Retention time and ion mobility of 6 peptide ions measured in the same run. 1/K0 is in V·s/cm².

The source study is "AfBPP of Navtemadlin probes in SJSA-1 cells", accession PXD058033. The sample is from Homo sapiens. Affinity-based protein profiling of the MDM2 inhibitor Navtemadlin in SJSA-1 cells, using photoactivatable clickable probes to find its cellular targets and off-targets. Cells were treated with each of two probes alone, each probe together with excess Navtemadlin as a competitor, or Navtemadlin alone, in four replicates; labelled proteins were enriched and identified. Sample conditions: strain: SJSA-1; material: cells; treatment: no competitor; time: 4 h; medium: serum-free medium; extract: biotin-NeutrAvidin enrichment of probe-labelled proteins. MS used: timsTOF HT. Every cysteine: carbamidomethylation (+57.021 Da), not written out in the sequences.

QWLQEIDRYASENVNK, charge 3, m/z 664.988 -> 1/K0 0.948, RT 14.6 min
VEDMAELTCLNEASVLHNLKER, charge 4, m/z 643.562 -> 1/K0 0.933, RT 15.8 min
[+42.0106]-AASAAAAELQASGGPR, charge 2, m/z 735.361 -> 1/K0 1.111, RT 11.7 min
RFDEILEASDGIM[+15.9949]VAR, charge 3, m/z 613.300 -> 1/K0 0.945, RT 14.3 min
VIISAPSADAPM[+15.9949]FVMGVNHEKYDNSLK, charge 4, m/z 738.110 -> 1/K0 0.982, RT 14.2 min
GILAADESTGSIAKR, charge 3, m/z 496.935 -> 1/K0 0.877, RT 7.9 min